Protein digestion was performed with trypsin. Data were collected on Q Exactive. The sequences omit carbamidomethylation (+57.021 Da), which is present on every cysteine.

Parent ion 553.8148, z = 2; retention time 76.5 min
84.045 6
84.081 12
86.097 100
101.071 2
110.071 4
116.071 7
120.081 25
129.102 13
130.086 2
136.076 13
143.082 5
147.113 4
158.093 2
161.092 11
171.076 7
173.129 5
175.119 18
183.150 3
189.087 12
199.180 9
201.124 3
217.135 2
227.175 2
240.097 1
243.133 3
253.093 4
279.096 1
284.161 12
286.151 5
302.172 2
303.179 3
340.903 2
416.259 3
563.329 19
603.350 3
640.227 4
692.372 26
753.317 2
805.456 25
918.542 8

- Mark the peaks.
  175.119: y1+ +R
303.179: y2+ +Q
416.259: y3+ +L
563.329: y4+ +F
692.372: y5+ +E
805.456: y6+ +L
918.542: y7+ +L
189.087: b2+ +TS
302.172: b3+ +L
158.093: y1-NH3+
286.151: y2-NH3+
171.076: b2-H2O+
284.161: b3-H2O+
161.092: a2+
173.129: internal SL-CO
199.180: internal LL-CO
201.124: internal SL
227.175: internal LL
243.133: internal LE
84.045: imm. E-H2O
86.097: imm. L/I
101.071: imm. Q
120.081: imm. F

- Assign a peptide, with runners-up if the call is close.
  TSLLEFLQR
Estimated confidence: 99%
Other candidates: -

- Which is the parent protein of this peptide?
  Uncharacterized protein (Q9LHM0), residues 461 to 469; it is shared, with other genes numbering 6.

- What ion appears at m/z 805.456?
  Peak at m/z 805.456, assigned y6+: the last 6 residues (LEFLQR), charge 1+.

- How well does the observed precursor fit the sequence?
  m/z calculated: 553.8139. Resulting error: +1.7 ppm.

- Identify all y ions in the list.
  y1, y2, y3, y4, y5, y6 and y7.